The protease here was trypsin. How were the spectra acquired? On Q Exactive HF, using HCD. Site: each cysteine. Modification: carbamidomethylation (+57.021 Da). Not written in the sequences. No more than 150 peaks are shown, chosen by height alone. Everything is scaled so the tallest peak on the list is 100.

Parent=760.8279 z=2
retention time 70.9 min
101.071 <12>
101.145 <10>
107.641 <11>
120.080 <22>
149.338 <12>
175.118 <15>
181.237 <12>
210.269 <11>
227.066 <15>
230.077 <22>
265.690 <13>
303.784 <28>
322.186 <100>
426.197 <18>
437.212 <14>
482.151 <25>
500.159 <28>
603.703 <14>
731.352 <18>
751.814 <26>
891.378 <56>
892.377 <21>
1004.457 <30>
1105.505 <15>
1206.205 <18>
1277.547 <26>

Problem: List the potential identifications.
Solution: {"QDGDTLCFFDFR": "99%"}

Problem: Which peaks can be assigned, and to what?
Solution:
101.071,a1
120.080,imm(F)
175.118,y1
227.066,b2-17
322.186,y2
437.212,y3
500.159,b5-17
731.352,y5
751.814,parent-18^2
891.378,y6
892.377,y6 isotope
1004.457,y7
1105.505,y8
1277.547,y10